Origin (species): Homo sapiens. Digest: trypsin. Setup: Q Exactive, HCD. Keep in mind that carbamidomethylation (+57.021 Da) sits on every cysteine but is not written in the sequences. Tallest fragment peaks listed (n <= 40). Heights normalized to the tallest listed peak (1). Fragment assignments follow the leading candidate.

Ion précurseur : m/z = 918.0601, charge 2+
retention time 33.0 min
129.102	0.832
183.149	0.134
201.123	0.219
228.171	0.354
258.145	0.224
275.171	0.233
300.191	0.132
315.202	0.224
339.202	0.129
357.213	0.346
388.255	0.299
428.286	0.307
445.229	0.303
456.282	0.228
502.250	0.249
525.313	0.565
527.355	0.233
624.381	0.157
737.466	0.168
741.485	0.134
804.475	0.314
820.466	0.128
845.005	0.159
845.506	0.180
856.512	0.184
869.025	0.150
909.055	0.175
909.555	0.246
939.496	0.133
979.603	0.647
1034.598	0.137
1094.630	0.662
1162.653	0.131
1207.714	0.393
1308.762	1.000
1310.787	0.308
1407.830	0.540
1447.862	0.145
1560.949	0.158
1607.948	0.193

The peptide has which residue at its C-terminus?
Lysine, i.e. K.

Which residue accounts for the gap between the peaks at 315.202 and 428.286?
The gap amounts to 113.084; the matching residue is leucine or isoleucine (L/I) at residue mass 113.084.

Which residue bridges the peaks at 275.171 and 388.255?
The separation is 113.084, consistent with leucine or isoleucine (L/I) at residue mass 113.084.

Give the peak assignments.
275.17 (y(2)), 388.26 (y(3)), 525.31 (y(4)), 624.38 (y(5)), 737.47 (y(6)), 979.60 (y(9)), 1094.63 (y(10)), 1207.71 (y(11)), 1308.76 (y(12)), 1407.83 (y(13)), 1607.95 (y(15)), 804.48 (y(15)^2), 228.17 (b(2)), 315.20 (b(3)), 428.29 (b(4)), 527.36 (b(5)), 741.49 (b(7)), 856.51 (b(8)), 1447.86 (b(14)), 1560.95 (b(15)), 845.01 (b(16)^2), 129.10 (y(1)-H2O), 258.15 (y(2)-NH3), 909.06 (p-H2O^2), 201.12 (internal-SI), 300.19 (internal-SIV), 845.51 (b(16)^2 13C), 909.56 (p-H2O^2 13C)

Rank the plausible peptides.
VKSIVTLDGGKLVHLQK
Assignment confidence: 99%

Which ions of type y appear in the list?
y2, y3, y4, y5, y6, y9, y10, y11, y12, y13 and y15.

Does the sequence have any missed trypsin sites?
Cleavage was missed after K2 and K11, for a total of 2.